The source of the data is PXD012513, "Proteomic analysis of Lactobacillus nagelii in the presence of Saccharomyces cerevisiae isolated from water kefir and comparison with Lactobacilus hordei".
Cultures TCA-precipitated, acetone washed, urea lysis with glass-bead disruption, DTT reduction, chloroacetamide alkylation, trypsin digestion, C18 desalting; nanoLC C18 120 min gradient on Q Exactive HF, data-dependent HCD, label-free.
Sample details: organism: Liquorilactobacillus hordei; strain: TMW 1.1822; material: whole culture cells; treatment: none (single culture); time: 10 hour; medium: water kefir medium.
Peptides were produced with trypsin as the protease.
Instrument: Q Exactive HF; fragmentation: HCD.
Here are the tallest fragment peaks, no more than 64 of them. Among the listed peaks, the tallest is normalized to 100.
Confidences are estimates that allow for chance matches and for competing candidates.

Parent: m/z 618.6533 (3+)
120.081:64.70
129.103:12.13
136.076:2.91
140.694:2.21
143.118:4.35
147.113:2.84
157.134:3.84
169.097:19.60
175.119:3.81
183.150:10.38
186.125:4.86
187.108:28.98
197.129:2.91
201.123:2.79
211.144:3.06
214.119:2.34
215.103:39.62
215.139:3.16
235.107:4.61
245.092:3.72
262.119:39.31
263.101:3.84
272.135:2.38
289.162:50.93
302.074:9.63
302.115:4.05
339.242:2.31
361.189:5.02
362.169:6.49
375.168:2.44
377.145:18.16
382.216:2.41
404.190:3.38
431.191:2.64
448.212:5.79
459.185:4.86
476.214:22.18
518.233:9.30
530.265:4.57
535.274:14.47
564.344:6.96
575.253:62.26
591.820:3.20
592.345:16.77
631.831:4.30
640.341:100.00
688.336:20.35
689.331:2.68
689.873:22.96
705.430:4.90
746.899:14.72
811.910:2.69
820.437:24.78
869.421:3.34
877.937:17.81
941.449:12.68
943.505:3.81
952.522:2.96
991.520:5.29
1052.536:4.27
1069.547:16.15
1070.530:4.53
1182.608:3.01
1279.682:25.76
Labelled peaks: 175.12 -> y1, 289.16 -> y2, 404.19 -> y3, 518.23 -> y4, 575.25 -> y5, 688.34 -> y6, 941.45 -> y9, 1069.55 -> y10, 535.27 -> y10²⁺, 591.82 -> y11²⁺, 640.34 -> y12²⁺, 689.87 -> y13²⁺, 746.90 -> y14²⁺, 820.44 -> y15²⁺, 877.94 -> y16²⁺, 215.10 -> b2, 362.17 -> b3, 476.21 -> b4, 272.14 -> y2-NH3, 811.91 -> y15-NH3²⁺, 869.42 -> y16-NH3²⁺, 459.19 -> b4-NH3, 187.11 -> a2, 183.15 -> int. PI-CO, 186.13 -> int. NV-CO, 197.13 -> int. VP, 211.14 -> int. PI, 214.12 -> int. NV, 235.11 -> int. DF-CO, 262.12 -> int. FN, 263.10 -> int. DF, 339.24 -> int. PIK, 361.19 -> int. FNV, 377.15 -> int. DFN, 592.35 -> int. PIKN(-nh3)GV, 120.08 -> imm. F
Suggested sequence: VDFNVPIKN(-nh3)GVIGNDNR
Posterior probability: 70%
Not ruled out: something unlisted 30%